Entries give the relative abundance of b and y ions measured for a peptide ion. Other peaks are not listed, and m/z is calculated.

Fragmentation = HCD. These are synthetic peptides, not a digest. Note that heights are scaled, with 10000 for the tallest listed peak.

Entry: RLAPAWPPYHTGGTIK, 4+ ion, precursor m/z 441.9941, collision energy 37
#1 147.113 / 2732 [y1+]
#2 260.197 / 671 [y2+]
#3 270.192 / 590 [b2+]
#4 341.230 / 4358 [b3+]
#5 348.203 / 670 [b6++]
#6 357.201 / 803 [y7++]
#7 438.282 / 522 [b4+]
#8 475.287 / 663 [y5+]
#9 487.259 / 1133 [y9++]
#10 509.319 / 10000 [b5+]
#11 535.785 / 1318 [y10++]
#12 576.335 / 1421 [y6+]
#13 695.399 / 1725 [b6+]
#14 713.394 / 1783 [y7+]
#15 876.457 / 715 [y8+]
#16 973.510 / 1261 [y9+]

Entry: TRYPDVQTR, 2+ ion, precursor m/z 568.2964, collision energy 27
#1 175.119 / 1487 [y1+]
#2 258.156 / 1726 [b2+]
#3 276.167 / 167 [y2+]
#4 358.190 / 280 [y6++]
#5 421.219 / 864 [b3+]
#6 430.717 / 349 [b7++]
#7 439.722 / 938 [y7++]
#8 481.241 / 213 [b8++]
#9 503.294 / 10000 [y4+]
#10 517.773 / 436 [y8++]
#11 518.272 / 298 [b4+]
#12 618.321 / 299 [y5+]
#13 633.299 / 9546 [b5+]
#14 715.373 / 3845 [y6+]
#15 732.367 / 901 [b6+]
#16 860.426 / 1641 [b7+]
#17 878.437 / 4102 [y7+]
#18 961.474 / 942 [b8+]

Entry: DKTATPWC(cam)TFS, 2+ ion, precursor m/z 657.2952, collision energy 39
#1 106.050 / 5410 [y1+]
#2 244.129 / 7505 [b2+]
#3 253.118 / 10000 [y2+]
#4 307.661 / 1150 [b6++]
#5 345.177 / 3958 [b3+]
#6 354.166 / 913 [y3+]
#7 416.214 / 2786 [b4+]
#8 514.197 / 1608 [y4+]
#9 517.262 / 8491 [b5+]
#10 614.314 / 2937 [b6+]
#11 797.329 / 1687 [y6+]
#12 800.394 / 1212 [b7+]

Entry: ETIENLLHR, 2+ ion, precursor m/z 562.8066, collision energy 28
#1 175.119 / 3381 [y1+]
#2 231.098 / 2874 [b2+]
#3 312.178 / 5312 [y2+]
#4 326.698 / 578 [y5++]
#5 344.182 / 672 [b3+]
#6 391.219 / 1444 [y6++]
#7 425.262 / 5264 [y3+]
#8 447.761 / 5806 [y7++]
#9 473.224 / 612 [b4+]
#10 498.285 / 3108 [y8++]
#11 538.346 / 2935 [y4+]
#12 587.267 / 450 [b5+]
#13 652.389 / 7236 [y5+]
#14 700.351 / 733 [b6+]
#15 781.432 / 10000 [y6+]
#16 813.435 / 268 [b7+]
#17 894.516 / 4924 [y7+]
#18 950.494 / 685 [b8+]
#19 995.563 / 284 [y8+]

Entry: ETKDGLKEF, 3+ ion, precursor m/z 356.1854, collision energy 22
#1 166.086 / 3057 [y1+]
#2 212.116 / 47 [y3++]
#3 268.658 / 728 [y4++]
#4 295.129 / 311 [y2+]
#5 297.168 / 297 [y5++]
#6 386.714 / 170 [b7++]
#7 418.729 / 1064 [y7++]
#8 423.224 / 10000 [y3+]
#9 451.235 / 599 [b8++]
#10 469.253 / 1680 [y8++]
#11 531.241 / 58 [b5+]
#12 536.308 / 1122 [y4+]
#13 593.329 / 551 [y5+]
#14 708.356 / 322 [y6+]
#15 772.420 / 80 [b7+]

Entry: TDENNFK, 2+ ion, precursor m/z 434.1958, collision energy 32
#1 147.113 / 4031 [y1+]
#2 217.082 / 4885 [b2+]
#3 294.181 / 3921 [y2+]
#4 408.224 / 2489 [y3+]
#5 522.267 / 4216 [y4+]
#6 651.310 / 9810 [y5+]
#7 766.337 / 10000 [y6+]

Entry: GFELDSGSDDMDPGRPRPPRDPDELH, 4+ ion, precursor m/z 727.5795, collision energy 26
#1 156.077 / 598 [y1+]
#2 205.097 / 5645 [b2+]
#3 334.140 / 4746 [b3+]
#4 447.224 / 804 [b4+]
#5 546.953 / 3833 [y14+++]
#6 562.251 / 593 [b5+]
#7 610.283 / 1617 [y5+]
#8 628.976 / 928 [y16+++]
#9 649.283 / 395 [b6+]
#10 667.318 / 1134 [y17+++]
#11 734.671 / 1133 [y19+++]
#12 753.678 / 3740 [y20+++]
#13 782.689 / 7002 [y21+++]
#14 819.927 / 5889 [y14++]
#15 821.031 / 10000 [y22+++]
#16 858.726 / 7974 [y23+++]
#17 901.740 / 5093 [y24+++]

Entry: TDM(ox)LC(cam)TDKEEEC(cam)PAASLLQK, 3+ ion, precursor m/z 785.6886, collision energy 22
#1 147.113 / 349 [y1+]
#2 217.082 / 220 [b2+]
#3 275.171 / 321 [y2+]
#4 364.117 / 886 [b3+]
#5 388.255 / 309 [y3+]
#6 414.253 / 4617 [y8++]
#7 477.201 / 622 [b4+]
#8 494.268 / 2294 [y9++]
#9 501.340 / 309 [y4+]
#10 555.726 / 403 [b9++]
#11 558.790 / 451 [y10++]
#12 588.372 / 1088 [y5+]
#13 620.247 / 926 [b10++]
#14 623.311 / 100 [y11++]
#15 637.232 / 615 [b5+]
#16 659.409 / 1077 [y6+]
#17 684.768 / 2168 [b11++]
#18 730.446 / 807 [y7+]
#19 751.880 / 160 [y13++]
#20 764.784 / 5396 [b12++]
#21 809.393 / 581 [y14++]
#22 813.310 / 188 [b13++]
#23 827.499 / 10000 [y8+]
#24 848.829 / 656 [b14++]
#25 853.307 / 202 [b7+]
#26 859.917 / 972 [y15++]
#27 884.347 / 598 [b15++]
#28 927.863 / 327 [b16++]
#29 939.932 / 2045 [y16++]
#30 981.402 / 188 [b8+]
#31 987.529 / 1328 [y9+]
#32 996.474 / 1294 [y17++]
#33 1040.947 / 315 [b18++]
#34 1069.992 / 571 [y18++]
#35 1104.977 / 269 [b19++]
#36 1110.444 / 343 [b9+]
#37 1116.572 / 461 [y10+]
#38 1239.487 / 605 [b10+]
#39 1368.529 / 1134 [b11+]
#40 1528.560 / 1272 [b12+]

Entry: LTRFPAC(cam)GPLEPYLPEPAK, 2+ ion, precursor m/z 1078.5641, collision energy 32
#1 147.113 / 1782 [y1+]
#2 218.150 / 739 [y2+]
#3 315.203 / 10000 [y3+]
#4 371.240 / 605 [b3+]
#5 500.755 / 398 [b9++]
#6 541.298 / 5664 [y5+]
#7 621.819 / 685 [b11++]
#8 654.382 / 965 [y6+]
#9 670.345 / 488 [b12++]
#10 686.398 / 351 [b6+]
#11 846.429 / 587 [b7+]
#12 903.451 / 594 [b8+]
#13 914.498 / 1443 [y8+]
#14 1113.587 / 883 [b10+]
#15 1242.630 / 4570 [b11+]
#16 1502.746 / 1252 [b13+]
#17 1615.830 / 3323 [b14+]
#18 1841.925 / 1801 [b16+]

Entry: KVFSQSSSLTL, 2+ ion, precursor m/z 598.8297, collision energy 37
#1 132.102 / 6138 [y1+]
#2 228.171 / 615 [b2+]
#3 233.150 / 10000 [y2+]
#4 295.668 / 308 [b5++]
#5 375.239 / 1173 [b3+]
#6 462.271 / 560 [b4+]
#7 533.282 / 490 [b10++]
#8 590.330 / 1180 [b5+]
#9 677.362 / 1063 [b6+]
#10 764.394 / 959 [b7+]
#11 851.426 / 3474 [b8+]
#12 964.510 / 1437 [b9+]

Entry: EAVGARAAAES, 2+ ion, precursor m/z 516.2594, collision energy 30
#1 106.050 / 4260 [y1+]
#2 201.087 / 8057 [b2+]
#3 235.092 / 876 [y2+]
#4 300.155 / 698 [b3+]
#5 306.130 / 357 [y3+]
#6 357.177 / 128 [b4+]
#7 363.698 / 997 [b8++]
#8 366.685 / 156 [y8++]
#9 399.217 / 172 [b9++]
#10 416.220 / 471 [y9++]
#11 428.214 / 96 [b5+]
#12 448.204 / 89 [y5+]
#13 463.738 / 207 [b10++]
#14 584.315 / 322 [b6+]
#15 604.305 / 1079 [y6+]
#16 655.352 / 250 [b7+]
#17 675.342 / 1276 [y7+]
#18 726.389 / 2634 [b8+]
#19 732.363 / 10000 [y8+]
#20 797.426 / 2791 [b9+]
#21 831.432 / 5093 [y9+]
#22 902.469 / 420 [y10+]
#23 926.469 / 1829 [b10+]